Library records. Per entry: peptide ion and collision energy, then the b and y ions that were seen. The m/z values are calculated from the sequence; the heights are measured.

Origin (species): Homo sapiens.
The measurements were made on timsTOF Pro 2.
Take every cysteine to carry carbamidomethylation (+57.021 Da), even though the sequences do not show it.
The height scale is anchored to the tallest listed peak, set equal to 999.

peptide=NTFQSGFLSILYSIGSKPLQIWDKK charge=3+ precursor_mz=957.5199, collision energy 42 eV
216.098 315 b_2
363.166 307 b_3
390.235 237 y_3
491.225 535 b_4
576.314 315 y_4
650.375 193 y_11 2+
689.398 105 y_5
750.433 587 y_13 2+
817.457 342 y_6
831.964 245 y_14 2+
895.431 526 b_8
988.564 210 y_17 2+
1027.552 350 b_19 2+
1027.594 88 y_8
1045.106 473 y_18 2+
1118.641 96 y_19 2+
1147.151 386 y_20 2+
1148.123 999 b_21 2+
1155.688 412 y_9
1190.667 254 y_21 2+
1242.720 88 y_10
1254.697 377 y_22 2+
1299.742 193 y_11
1328.231 394 y_23 2+
1458.726 88 b_13
1499.858 88 y_13
1662.921 412 y_14

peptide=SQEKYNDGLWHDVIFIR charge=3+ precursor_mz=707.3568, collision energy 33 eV
435.271 338 y_3
450.259 722 y_7 2+
473.235 338 b_4
543.298 400 y_8 2+
548.355 661 y_4
628.351 753 y_10 2+
636.299 446 b_5
647.424 999 y_5
737.323 615 b_12 2+
742.886 400 y_12 2+
762.451 154 y_6
786.857 876 b_13 2+
824.418 784 y_13 2+
865.369 323 b_7
888.465 722 y_14 2+
899.510 968 y_7
916.934 722 b_15 2+
952.986 369 y_15 2+
1035.474 707 b_9
1085.589 507 y_8
1221.553 184 b_10
1484.765 415 y_12

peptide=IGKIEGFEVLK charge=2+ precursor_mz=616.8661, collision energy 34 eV
260.197 321 y_2
299.208 432 b_3
359.265 629 y_3
412.292 876 b_4
488.308 123 y_4
635.376 481 y_5
692.398 999 y_6
745.424 148 b_7
821.440 999 y_7
934.524 641 y_8
973.535 358 b_9
1062.619 506 y_9
1119.641 679 y_10